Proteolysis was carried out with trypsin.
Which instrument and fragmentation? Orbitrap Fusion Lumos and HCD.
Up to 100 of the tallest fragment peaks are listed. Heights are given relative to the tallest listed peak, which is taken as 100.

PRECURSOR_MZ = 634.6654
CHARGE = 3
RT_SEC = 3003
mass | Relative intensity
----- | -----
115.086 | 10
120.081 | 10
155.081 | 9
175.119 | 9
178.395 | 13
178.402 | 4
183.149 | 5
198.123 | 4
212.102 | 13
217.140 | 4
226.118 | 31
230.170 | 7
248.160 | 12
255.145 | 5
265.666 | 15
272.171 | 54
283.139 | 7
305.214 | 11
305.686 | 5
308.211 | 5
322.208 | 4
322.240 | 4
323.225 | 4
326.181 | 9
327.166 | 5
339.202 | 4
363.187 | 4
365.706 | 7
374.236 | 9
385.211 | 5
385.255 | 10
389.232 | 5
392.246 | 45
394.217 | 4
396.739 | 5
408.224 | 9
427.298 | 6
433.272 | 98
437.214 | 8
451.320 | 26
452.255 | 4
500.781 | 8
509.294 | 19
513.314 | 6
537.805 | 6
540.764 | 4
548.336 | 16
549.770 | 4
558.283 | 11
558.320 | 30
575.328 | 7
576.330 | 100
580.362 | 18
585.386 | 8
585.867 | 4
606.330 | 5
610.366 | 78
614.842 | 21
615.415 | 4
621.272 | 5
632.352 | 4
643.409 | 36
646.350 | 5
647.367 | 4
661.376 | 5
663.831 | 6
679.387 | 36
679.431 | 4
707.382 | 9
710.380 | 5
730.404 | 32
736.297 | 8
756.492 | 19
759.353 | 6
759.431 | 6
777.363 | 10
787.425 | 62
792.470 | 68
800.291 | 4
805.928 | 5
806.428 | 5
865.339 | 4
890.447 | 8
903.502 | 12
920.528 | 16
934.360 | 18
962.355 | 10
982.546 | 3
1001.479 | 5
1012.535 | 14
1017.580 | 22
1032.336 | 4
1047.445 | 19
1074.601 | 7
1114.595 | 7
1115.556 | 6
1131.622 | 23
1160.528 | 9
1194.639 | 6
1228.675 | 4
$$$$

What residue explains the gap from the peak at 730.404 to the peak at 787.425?
Observed 57.021, residue mass 57.021, matched to glycine (G).

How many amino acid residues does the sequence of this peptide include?
Its length is 15 residues.

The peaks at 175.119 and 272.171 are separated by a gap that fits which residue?
The gap is 97.052, which matches proline (P), residue mass 97.053.

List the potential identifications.
[TMTpro]-SPSPGGPQLS[Phospho]PQLPR, 0.99

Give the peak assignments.
155.08 = int(PG) | 175.12 = y1 | 198.12 = int(PQ-CO) | 212.10 = int(PGG) | 226.12 = int(PQ) | 255.15 = y2-NH3 | 272.17 = y2 | 283.14 = int(GPQ) | 305.21 = tag ion | 305.69 = y5 2+ | 339.20 = int(PQL) | 385.26 = y3 | 392.25 = b1 | 396.74 = y7-H3PO4 2+ | 437.21 = y7-NH3 2+ | 509.29 = y9-H3PO4 2+ | 513.31 = y4 | 537.81 = y10-H3PO4 2+ | 548.34 = a3 | 549.77 = y9-NH3 2+ | 558.28 = y9 2+ | 558.32 = b3-H2O | 576.33 = b3 | 610.37 = y5 | 614.84 = y12-H3PO4 2+ | 663.83 = y12 2+ | 679.39 = y6-H3PO4 | 730.40 = b5 | 759.35 = y6-H2O | 759.43 = a6 | 777.36 = y6 | 787.43 = b6 | 792.47 = y7-H3PO4 | 890.45 = y7 | 920.53 = y8-H3PO4 | 1001.48 = y8-NH3 | 1012.54 = b8 | 1017.58 = y9-H3PO4 | 1074.60 = y10-H3PO4 | 1115.56 = y9 | 1131.62 = y11-H3PO4 | 1194.64 = b10-H3PO4 | 1228.68 = y12-H3PO4

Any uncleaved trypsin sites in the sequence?
No missed cleavages.